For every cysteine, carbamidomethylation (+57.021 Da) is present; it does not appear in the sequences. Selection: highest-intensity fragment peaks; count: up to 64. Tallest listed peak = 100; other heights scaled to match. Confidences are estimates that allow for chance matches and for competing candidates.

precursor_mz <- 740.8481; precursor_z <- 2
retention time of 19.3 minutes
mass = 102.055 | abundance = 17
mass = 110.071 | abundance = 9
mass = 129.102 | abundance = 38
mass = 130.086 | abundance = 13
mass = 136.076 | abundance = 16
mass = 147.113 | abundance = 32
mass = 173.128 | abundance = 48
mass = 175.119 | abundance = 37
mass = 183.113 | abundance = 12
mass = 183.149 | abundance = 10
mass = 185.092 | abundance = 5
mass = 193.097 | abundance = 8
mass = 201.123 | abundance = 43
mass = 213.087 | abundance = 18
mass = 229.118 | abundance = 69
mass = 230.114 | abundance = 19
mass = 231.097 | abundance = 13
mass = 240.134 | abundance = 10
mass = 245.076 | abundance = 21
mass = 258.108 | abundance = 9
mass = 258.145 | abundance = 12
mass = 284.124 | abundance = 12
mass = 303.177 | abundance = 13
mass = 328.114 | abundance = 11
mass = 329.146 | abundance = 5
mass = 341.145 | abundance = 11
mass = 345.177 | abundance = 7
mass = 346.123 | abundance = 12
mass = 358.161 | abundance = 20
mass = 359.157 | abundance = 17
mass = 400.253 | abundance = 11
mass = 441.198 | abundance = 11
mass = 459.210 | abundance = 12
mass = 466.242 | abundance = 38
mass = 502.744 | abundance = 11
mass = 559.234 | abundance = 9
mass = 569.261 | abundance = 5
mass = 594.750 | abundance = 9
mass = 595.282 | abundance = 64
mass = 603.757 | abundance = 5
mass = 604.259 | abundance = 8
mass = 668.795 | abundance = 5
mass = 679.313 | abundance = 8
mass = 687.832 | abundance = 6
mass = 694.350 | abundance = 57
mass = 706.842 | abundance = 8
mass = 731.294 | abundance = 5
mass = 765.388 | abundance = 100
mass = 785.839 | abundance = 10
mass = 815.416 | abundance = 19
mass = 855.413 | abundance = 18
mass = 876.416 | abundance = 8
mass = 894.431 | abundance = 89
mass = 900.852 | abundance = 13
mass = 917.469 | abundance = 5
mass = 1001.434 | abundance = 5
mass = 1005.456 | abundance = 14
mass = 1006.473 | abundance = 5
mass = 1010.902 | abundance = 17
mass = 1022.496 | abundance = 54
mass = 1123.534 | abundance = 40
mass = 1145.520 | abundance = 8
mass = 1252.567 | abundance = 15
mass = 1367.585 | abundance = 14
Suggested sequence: LDETQEAVEYQR
Confidence: near certain
Molecular formula: C62H97N17O25; Explained intensity: 68%; Bond coverage: 10 of 11; Source protein: Charged multivesicular body protein 6 (CHMP6, Q96FZ7); Order not fixed by the main ion series: L1-D2
Ions assigned: y1 (175.119); y2 (303.177); y3 (466.242); y4 (595.282); y5 (694.350); y6 (765.388); y7 (894.431); y8 (1022.496); y9 (1123.534); y10 (1252.567); b2 (229.118); b3 (358.161); b4 (459.210); y7-H2O (876.416); y8-NH3 (1005.456); y8-H2O^2 (502.744); b4-H2O (441.198); b5-H2O (569.261); a2 (201.123); int. ET-H2O (213.087); int. TQ (230.114); int. ET (231.097); int. DE (245.076); int. QE (258.108); int. DET-H2O (328.114); int. QEA (329.146); int. ETQ-H2O (341.145); int. DET (346.123); int. ETQ (359.157); imm. E (102.055); imm. Y (136.076)

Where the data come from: The origin of the sample is Homo sapiens. Sample conditions: run type: fraction series; strain: Hep3B; material: cells; health: hepatocellular carcinoma; method: Q Exactive, data-dependent LC-MS/MS; fraction: fraction 14. Peptide fragmentation: HCD.